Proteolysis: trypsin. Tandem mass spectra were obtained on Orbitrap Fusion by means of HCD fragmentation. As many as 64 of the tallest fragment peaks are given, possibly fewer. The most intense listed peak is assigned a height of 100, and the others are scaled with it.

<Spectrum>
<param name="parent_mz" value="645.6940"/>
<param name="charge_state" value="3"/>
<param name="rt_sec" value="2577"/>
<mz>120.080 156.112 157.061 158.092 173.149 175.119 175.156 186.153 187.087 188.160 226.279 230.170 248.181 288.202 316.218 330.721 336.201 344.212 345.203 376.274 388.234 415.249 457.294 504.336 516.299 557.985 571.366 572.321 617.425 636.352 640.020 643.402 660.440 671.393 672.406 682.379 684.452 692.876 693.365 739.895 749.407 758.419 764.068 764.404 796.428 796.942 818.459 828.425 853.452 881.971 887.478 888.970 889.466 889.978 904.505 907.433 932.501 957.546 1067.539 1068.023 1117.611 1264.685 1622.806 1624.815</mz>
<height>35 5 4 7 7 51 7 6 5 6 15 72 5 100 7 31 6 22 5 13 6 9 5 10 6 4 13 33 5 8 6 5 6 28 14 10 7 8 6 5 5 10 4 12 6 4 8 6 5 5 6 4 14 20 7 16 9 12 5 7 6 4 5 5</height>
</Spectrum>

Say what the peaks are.
120.08 [F immonium], 158.09 [y1-NH3+], 175.12 [y1+], 230.17 [cleaved tag], 316.22 [a1+], 330.72 [y3++], 344.21 [b1+], 388.23 [y4++], 457.29 [b2+], 572.32 [b3+], 640.02 [precursor-NH3+++], 643.40 [y3-NH3+], 660.44 [y3+], 671.39 [b4+], 682.38 [y9++], 739.90 [y10++], 796.43 [y11++], 818.46 [b5+], 887.48 [y5-NH3+], 904.51 [y5+], 932.50 [b6+], 1117.61 [y7+], 1264.69 [y8+]

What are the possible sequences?
(+229.16)-NIDVFNVEDQK(+229.16)R, confident

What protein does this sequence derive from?
Golgi membrane protein 1 (GOLM1, Q8NBJ4), residues 374 to 385.